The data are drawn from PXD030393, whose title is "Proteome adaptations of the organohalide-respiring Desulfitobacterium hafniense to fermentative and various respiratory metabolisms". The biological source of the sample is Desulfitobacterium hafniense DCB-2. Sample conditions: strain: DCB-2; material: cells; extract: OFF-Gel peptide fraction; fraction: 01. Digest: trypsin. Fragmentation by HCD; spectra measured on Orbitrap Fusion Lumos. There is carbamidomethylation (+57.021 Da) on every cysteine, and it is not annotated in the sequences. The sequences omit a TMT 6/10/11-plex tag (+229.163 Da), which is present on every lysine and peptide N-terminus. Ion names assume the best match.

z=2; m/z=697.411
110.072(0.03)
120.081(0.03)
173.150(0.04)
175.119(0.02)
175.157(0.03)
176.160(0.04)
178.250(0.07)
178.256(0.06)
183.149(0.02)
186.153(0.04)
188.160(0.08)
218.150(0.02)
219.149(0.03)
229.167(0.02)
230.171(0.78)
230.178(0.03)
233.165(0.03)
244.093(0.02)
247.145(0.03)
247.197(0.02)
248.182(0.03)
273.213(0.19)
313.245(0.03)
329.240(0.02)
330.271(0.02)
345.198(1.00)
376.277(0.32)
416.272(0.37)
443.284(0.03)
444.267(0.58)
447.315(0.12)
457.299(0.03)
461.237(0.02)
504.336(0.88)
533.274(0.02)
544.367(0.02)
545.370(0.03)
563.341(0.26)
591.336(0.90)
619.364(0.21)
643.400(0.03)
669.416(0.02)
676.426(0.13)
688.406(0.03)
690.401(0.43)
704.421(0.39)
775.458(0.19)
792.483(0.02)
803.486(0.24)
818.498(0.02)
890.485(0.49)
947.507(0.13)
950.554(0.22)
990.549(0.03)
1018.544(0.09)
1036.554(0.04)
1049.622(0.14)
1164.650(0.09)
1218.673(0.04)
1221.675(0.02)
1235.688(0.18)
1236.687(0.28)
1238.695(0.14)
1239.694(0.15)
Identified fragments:
376.277,y1 +K
447.315,y2 +A
504.336,y3 +G
619.364,y4 +D
690.401,y5 +A
803.486,y6 +I
950.554,y7 +F
1049.622,y8 +V
345.198,b1 +D
444.267,b2 +V
591.336,b3 +F
704.421,b4 +I
775.458,b5 +A
890.485,b6 +D
947.507,b7 +G
1018.544,b8 +A
416.272,a2
563.341,a3
676.426,a4
990.549,a8
688.406,p-18(2+)
219.149,VF-28 internal
244.093,ADG internal
247.145,VF internal
120.081,Imm-F
230.171,cleaved tag
Peptide candidates:
  DVFIADGAK (0.99)
Mods: only the fixed ones; Chemical formula: C58[13C]8H106N12[15N]2O18; Calculated mass: 1392.8019 Da; Share of listed intensity explained: 80%; Measured neutral mass: 1392.807 Da